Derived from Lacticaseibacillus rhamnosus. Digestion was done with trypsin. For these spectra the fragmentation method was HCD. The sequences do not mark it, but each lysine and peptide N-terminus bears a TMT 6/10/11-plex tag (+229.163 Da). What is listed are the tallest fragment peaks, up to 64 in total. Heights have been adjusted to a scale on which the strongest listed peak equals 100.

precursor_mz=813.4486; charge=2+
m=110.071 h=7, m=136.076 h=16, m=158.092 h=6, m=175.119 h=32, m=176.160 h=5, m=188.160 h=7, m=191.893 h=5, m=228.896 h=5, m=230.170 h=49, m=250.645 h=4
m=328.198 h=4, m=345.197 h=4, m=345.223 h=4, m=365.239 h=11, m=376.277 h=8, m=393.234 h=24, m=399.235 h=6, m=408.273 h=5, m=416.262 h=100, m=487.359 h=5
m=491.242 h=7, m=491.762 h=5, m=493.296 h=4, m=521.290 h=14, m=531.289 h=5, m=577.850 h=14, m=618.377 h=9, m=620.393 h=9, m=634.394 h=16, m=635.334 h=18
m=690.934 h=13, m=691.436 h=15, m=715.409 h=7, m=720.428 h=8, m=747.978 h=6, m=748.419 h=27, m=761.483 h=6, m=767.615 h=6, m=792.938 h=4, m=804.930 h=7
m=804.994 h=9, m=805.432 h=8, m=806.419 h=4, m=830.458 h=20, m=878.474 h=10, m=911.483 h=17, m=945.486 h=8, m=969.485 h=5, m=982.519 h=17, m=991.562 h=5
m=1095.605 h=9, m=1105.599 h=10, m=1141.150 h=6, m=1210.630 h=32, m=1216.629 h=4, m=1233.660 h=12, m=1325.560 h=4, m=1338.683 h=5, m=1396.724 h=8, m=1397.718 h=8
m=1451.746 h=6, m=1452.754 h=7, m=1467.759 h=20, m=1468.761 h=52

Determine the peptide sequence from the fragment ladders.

Neutral mass 1624.883 Da (precursor m/z 813.4486, 2+).

y ions in order from the C-terminus, measured from water plus a proton (19.018):
y1 175.119: +156.101 = R
y3 345.223: +170.104 = a gap consistent with A + V, or G + L/I
y4 416.262: +71.039 = A
y5 531.289: +115.027 = D
y7 715.409: +184.120 = a gap consistent with A + L/I
y8 878.474: +163.065 = Y
y9 991.562: +113.088 = L/I
y10 1105.599: +114.037 = N
y11 1233.660: +128.061 = Q
Remainder from the last y ion to MH+: 392.23 = Y with the terminal +229.16

The b ladder begins at 1.007 (a proton) and is read from the N-terminus:
b1 393.234: +392.227 = Y with the terminal +229.16
b2 521.290: +128.056 = Q
b3 635.334: +114.044 = N
b4 748.419: +113.085 = L/I
b5 911.483: +163.064 = Y
b6 982.519: +71.036 = A
b7 1095.605: +113.086 = L/I
b8 1210.630: +115.025 = D
b ion 1338.683: +128.053 = a gap consistent with Q, or A + G
From the last b ion to the whole peptide (MH+ - H2O): 269.20 = a gap consistent with L/I + R

b 1338.683 plus y 345.223 differs from the neutral mass plus two protons by 57.01 = G
b 1338.683 plus y 175.119 differs from the neutral mass plus two protons by 113.10 = L/I

The matching sequence is YQNLYALDAGLR, which has a calculated mass of 1624.878 Da. The ladders do not distinguish L from I.

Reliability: 99%
Ion assignments:
416.262	y4
230.170	whole tag
1210.630	b8
175.119	y1
748.419	b4
393.234	b1
635.334	b3
911.483	b5
982.519	b6
136.076	immonium Y
521.290	b2
1233.660	y11
365.239	a1
1105.599	y10
878.474	y8
1095.605	b7
805.432	parent-NH3^2 isotope
720.428	a4
804.930	parent-NH3^2
715.409	y7
158.092	y1-NH3
399.235	y4-NH3
1338.683	b10
991.562	y9
531.289	y5
328.198	y3-NH3
1216.629	y11-NH3
345.223	y3
493.296	a2